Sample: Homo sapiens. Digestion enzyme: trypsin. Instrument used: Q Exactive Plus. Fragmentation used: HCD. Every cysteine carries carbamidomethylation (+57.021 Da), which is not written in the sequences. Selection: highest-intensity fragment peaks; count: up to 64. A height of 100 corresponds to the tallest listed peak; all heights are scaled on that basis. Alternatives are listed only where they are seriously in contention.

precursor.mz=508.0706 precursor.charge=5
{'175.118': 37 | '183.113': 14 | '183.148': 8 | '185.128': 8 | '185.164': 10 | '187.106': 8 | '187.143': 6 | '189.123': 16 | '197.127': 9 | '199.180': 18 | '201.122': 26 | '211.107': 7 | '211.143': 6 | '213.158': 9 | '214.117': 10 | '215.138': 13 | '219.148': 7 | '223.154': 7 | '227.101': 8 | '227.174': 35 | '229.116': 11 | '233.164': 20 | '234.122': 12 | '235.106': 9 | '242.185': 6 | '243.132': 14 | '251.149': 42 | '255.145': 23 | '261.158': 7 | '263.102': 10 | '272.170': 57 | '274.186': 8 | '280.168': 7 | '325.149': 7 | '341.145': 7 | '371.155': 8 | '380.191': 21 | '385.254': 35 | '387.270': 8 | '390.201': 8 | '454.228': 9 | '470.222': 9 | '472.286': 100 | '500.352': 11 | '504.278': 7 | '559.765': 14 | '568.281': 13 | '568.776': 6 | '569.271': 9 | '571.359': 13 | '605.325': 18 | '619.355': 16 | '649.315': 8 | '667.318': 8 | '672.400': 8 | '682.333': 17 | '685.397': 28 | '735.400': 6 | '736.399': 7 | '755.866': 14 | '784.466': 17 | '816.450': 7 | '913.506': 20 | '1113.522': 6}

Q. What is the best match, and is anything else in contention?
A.
- LHEWTKPENLDFIEVNVSLPR (prob. 99%)

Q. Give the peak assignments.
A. 175.118: y1; 183.113: internal SL-H2O; 183.148: internal LP-CO; 187.106: internal VS; 201.122: internal SL; 211.143: internal LP; 214.117: internal VN; 215.138: internal IE-CO; 223.154: a2; 227.101: internal PE; 229.116: internal LD; 233.164: internal FI-CO; 235.106: internal DF-CO; 243.132: internal IE; 251.149: b2; 255.145: y2-NH3; 261.158: internal FI; 263.102: internal DF; 272.170: y2; 341.145: internal PEN; 380.191: b3; 385.254: y3; 390.201: internal FIE; 454.228: internal PENL; 472.286: y4; 559.765: b9-NH3++; 568.281: b9++; 571.359: y5; 667.318: b5; 682.333: b11++; 685.397: y6; 755.866: b12++; 784.466: y7; 913.506: y8

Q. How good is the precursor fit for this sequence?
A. Against the calculated m/z of 508.0697, the error is +1.7 ppm.

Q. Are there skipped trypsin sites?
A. No, none.